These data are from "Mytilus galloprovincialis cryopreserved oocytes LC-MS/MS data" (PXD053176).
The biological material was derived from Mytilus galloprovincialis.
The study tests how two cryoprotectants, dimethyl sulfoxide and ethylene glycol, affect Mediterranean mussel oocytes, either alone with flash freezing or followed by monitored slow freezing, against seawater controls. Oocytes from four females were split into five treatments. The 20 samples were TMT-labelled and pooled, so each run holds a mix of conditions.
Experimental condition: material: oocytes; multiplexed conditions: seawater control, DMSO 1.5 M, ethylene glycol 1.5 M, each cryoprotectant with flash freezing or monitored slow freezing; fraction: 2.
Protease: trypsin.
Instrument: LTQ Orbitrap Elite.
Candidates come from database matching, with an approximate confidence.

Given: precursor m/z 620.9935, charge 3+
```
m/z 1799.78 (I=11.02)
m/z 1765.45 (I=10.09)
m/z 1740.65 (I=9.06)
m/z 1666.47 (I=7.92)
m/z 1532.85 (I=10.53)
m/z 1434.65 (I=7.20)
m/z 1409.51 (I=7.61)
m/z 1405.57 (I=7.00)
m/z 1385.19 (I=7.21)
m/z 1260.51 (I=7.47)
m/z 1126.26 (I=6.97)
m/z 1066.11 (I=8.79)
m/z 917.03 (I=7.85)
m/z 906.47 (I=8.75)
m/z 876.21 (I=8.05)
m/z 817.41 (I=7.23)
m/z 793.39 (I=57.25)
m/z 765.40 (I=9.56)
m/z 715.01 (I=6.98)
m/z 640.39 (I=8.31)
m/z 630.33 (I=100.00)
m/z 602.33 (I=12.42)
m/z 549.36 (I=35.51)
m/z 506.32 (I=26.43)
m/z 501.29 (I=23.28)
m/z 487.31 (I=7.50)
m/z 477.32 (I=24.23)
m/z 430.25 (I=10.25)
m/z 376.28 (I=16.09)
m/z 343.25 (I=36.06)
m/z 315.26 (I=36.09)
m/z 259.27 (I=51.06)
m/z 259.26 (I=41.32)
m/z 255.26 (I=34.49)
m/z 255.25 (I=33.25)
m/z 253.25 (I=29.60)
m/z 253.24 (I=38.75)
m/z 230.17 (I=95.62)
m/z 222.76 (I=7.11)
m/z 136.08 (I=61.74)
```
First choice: [+229.1629]-EAAEYIADEYTK[+229.1629]
Match confidence: near certain
Backbone bonds with an ion: 8 of 11
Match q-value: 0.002
Source protein: DNA replication licensing factor MCM3 (MGAL_10B046007, A0A8B6FWP8)
Position in protein: 276-287
Stretches of unproven order: E1-A2, A7-E9
Peaks accounted for:
ion	m/z
y1	376.28
y2	477.32
y3	640.39
b2	430.25
b3	501.29
b4	630.33
b5	793.39
b6	906.47
a4	602.33
a5	765.40
imm(Y)	136.08
whole tag	230.17